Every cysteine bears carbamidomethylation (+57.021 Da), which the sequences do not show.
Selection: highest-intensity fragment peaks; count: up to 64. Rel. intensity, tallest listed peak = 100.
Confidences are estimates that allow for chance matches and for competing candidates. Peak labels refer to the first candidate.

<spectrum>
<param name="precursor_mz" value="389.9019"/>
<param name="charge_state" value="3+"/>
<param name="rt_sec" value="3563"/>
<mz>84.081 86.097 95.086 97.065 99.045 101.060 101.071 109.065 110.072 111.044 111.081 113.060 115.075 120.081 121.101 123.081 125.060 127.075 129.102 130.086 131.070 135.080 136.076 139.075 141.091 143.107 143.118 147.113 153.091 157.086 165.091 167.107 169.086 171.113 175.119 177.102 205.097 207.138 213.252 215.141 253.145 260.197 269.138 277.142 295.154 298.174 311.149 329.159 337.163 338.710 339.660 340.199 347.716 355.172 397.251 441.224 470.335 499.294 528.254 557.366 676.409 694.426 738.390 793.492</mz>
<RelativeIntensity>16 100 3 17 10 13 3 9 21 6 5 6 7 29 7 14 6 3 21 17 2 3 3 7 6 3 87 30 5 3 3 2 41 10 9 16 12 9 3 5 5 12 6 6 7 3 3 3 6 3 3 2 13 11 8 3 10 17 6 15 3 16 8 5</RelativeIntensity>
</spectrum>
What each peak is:
imm K-NH3 84.081
imm L/I 86.097
imm H 110.072
imm F 120.081
y1-H2O 129.102
y1-NH3 130.086
a2 143.118
y1 147.113
b2 171.113
internal GF-CO 177.102
internal GF 205.097
y2 260.197
internal SPL 298.174
y6-H2O++ 338.710
y6++ 347.716
y7++ 397.251
internal GFVH 441.224
y4 470.335
y9++ 499.294
y5 557.366
y6-H2O 676.409
y6 694.426
y7 793.492
Proposed peptides:
- GLGFVHSPLLK | 0.50
- AVGFVHSPLLK | 0.50
The fragments do not clearly separate these candidates.

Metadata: The analysed material came from Homo sapiens. Sample details: material: lung tissue; clinical group: adjacent non-malignant lung tissue; method: nanoLC-MS/MS, Q Exactive Plus, data-dependent, label-free. The enzyme used for digestion was trypsin. Dissociation method: HCD.